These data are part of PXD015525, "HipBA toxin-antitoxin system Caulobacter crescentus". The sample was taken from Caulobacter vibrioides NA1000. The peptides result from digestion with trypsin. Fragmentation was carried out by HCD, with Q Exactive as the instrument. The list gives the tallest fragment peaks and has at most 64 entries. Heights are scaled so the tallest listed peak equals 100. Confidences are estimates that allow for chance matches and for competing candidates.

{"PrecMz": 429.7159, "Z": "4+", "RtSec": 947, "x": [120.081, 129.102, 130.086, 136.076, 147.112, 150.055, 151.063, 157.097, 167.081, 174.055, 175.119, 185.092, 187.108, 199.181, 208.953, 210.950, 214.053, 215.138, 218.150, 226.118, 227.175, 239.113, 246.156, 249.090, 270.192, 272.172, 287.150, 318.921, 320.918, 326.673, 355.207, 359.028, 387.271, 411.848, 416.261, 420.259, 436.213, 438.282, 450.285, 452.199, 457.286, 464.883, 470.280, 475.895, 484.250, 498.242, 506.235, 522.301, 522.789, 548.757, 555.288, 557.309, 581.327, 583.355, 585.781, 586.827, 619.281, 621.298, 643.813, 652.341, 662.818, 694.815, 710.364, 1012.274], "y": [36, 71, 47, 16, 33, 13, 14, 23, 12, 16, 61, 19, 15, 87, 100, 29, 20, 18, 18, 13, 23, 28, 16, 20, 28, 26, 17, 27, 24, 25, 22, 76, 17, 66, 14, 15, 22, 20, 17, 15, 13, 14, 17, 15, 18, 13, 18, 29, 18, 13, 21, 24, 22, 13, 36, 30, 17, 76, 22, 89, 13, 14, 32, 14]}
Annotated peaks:
147.112: y1+ +K
218.150: y2+ +A
355.207: y3+ +H
484.250: y4+ +E
555.288: y5+ +A
652.341: y6+ +P
326.673: y6++
585.781: y10++
621.298: y11++ +A
694.815: y12++ +M[+15.9949]
227.175: b2+ +LL
129.102: y1-H2O+
130.086: y1-NH3+
548.757: y9-NH3++
662.818: y12-CH4SO++
199.181: a2+
506.235: internal PAEHA
Putative IDs:
#1 LLTM[+15.9949]AGW[+31.9898]DKPAEHAK [85%]
#2 something else [15%]
Calculated mass: 1714.8349 Da
Cleavages seen: 10 of 14
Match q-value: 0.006
Protein: Zinc metalloprotease (CCNA_03619, A0A0H3CCN8)
Position in protein: 238-252
Taxon: Caulobacter vibrioides
Neutral mass: 1714.834 Da
Order not shown by the fragments: G6-K9